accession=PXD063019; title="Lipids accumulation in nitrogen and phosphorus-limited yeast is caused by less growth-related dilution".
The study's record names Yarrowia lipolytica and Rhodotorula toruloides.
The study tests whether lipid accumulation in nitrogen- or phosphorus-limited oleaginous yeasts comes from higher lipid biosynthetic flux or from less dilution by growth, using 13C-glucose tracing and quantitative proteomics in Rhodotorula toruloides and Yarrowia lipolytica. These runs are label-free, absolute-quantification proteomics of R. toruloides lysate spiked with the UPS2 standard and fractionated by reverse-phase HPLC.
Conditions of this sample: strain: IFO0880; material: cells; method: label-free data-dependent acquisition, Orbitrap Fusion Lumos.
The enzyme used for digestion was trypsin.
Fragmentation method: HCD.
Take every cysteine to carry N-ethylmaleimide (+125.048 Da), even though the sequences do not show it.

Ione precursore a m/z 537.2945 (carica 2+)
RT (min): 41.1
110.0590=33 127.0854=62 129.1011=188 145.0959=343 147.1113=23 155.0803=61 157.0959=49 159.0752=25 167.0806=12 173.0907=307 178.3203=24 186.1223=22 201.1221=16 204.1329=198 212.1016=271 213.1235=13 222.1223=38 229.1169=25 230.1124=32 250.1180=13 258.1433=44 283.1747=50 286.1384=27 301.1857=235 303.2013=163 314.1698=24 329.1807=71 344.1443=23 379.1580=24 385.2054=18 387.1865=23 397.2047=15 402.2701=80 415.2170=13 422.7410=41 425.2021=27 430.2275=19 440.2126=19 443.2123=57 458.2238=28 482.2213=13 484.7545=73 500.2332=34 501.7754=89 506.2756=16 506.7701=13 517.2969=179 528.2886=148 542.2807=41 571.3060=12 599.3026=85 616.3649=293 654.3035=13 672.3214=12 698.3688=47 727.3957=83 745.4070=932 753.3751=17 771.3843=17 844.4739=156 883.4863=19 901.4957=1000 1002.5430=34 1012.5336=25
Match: ATGVEVDVVGK
Posterior probability: 0.99
Elemental formula: C46H80N12O17
Calculated mass: 1072.5764 Da
Error: -1.9 ppm
Explained intensity: 89%
Bond coverage: 10 of 10
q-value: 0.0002
Measured neutral mass: 1072.574 Da
Residues the ladder does not order: none
Marked peaks:
129.1011  y1-H2O
145.0959  a2
147.1113  y1
155.0803  b2-H2O
157.0959  internal GV
159.0752  internal TG
173.0907  b2
186.1223  y2-H2O
201.1221  internal VE-CO
204.1329  y2
212.1016  b3-H2O
229.1169  internal VE
230.1124  b3
258.1433  internal TGV
286.1384  internal GVE
301.1857  a4
303.2013  y3
314.1698  internal VDV
329.1807  b4
344.1443  internal EVD
385.2054  internal GVEV
387.1865  internal TGVE
402.2701  y4
422.7410  y8^2
430.2275  a5
440.2126  b5-H2O
443.2123  internal VEVD
458.2238  b5
501.7754  y10^2
517.2969  y5
528.2886  p-H2O^2
616.3649  y6
654.3035  b7-H2O
672.3214  b7
727.3957  y7-H2O
745.4070  y7
753.3751  b8-H2O
771.3843  b8
844.4739  y8
883.4863  y9-H2O
901.4957  y9
1002.5430  y10